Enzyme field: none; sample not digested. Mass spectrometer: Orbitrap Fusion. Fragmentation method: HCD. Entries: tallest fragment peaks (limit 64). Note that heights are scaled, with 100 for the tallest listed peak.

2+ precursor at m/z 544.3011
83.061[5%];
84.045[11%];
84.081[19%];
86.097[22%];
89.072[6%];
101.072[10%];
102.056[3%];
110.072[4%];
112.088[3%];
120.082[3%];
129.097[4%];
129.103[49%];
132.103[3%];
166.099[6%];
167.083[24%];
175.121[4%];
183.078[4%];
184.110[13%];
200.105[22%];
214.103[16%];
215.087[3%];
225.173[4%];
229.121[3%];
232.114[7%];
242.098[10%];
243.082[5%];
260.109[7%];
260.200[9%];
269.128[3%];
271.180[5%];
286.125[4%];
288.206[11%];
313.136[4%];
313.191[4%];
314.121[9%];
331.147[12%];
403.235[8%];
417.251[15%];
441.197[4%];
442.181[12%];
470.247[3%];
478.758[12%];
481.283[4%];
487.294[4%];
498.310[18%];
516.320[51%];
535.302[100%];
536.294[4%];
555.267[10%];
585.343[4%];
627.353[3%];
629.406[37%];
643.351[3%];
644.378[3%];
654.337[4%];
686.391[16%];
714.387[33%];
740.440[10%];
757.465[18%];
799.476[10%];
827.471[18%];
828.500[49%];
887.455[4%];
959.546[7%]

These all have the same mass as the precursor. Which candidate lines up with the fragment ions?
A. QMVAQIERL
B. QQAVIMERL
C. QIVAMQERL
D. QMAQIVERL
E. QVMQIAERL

Candidate D, QMAQIVERL. Matches among the b and y ions: 7 for A, 5 for B, 5 for C, 11 for D and 5 for E.

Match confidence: very strong
Peaks accounted for:
- y1, 132.103
- y2, 288.206
- y3, 417.251
- y4, 516.320
- y5, 629.406
- y6, 757.465
- y7, 828.500
- y8, 959.546
- b2, 260.109
- b3, 331.147
- b8^2, 478.758
- y2-NH3, 271.180
- y4-H2O, 498.310
- y6-NH3, 740.440
- b2-H2O, 242.098
- b2-NH3, 243.082
- b3-H2O, 313.136
- b3-NH3, 314.121
- b4-H2O, 441.197
- b4-NH3, 442.181
- b5-NH3, 555.267
- b6-NH3, 654.337
- b8-NH3^2, 470.247
- a1, 101.072
- a2, 232.114
- parent-H2O^2, 535.302
- int(AQ), 200.105
- int(VE), 229.121
- int(AQI), 313.191
- E-H2O immonium, 84.045
- L/I immonium, 86.097
- E immonium, 102.056
- R-NH3 immonium, 112.088